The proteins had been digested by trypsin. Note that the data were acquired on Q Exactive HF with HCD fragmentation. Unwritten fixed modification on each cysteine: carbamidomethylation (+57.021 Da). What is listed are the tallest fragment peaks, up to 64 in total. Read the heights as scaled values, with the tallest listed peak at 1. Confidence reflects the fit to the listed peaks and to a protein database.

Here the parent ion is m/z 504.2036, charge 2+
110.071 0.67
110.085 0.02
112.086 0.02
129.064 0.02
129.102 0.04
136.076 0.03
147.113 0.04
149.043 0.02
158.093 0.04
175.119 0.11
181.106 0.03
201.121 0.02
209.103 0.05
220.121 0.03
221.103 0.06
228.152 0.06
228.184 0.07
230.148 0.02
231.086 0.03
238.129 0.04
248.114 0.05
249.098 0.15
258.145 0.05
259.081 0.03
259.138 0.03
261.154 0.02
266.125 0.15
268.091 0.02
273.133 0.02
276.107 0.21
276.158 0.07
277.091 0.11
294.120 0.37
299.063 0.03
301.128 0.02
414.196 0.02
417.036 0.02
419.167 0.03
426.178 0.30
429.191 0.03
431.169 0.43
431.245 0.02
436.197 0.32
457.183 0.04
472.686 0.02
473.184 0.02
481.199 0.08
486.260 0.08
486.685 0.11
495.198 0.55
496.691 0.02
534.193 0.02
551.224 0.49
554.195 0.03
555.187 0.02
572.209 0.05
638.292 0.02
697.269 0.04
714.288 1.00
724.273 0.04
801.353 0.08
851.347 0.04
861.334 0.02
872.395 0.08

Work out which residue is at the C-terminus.
Arginine, i.e. R.

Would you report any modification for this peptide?
Yes; formylation on the N-terminus.

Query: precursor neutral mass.
1006.393 Da, where the mass equals 2 times (m/z − 1.00728).

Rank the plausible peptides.
(+27.99)-QHYDCTR
How sure: 0.90
Next best: n/a

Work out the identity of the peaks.
175.12,y1
436.20,y3
551.22,y4
714.29,y5
851.35,y6
426.18,y6(2+)
294.12,b2
457.18,b3
572.21,b4
158.09,y1-NH3
259.14,y2-NH3
419.17,y3-NH3
534.19,y4-NH3
276.11,b2-H2O
277.09,b2-NH3
554.20,b4-H2O
555.19,b4-NH3
129.06,a1
266.13,a2
429.19,a3
495.20,precursor-H2O(2+)
273.13,internal HY-CO
301.13,internal HY
110.07,imm(H)
112.09,imm(R-NH3)
136.08,imm(Y)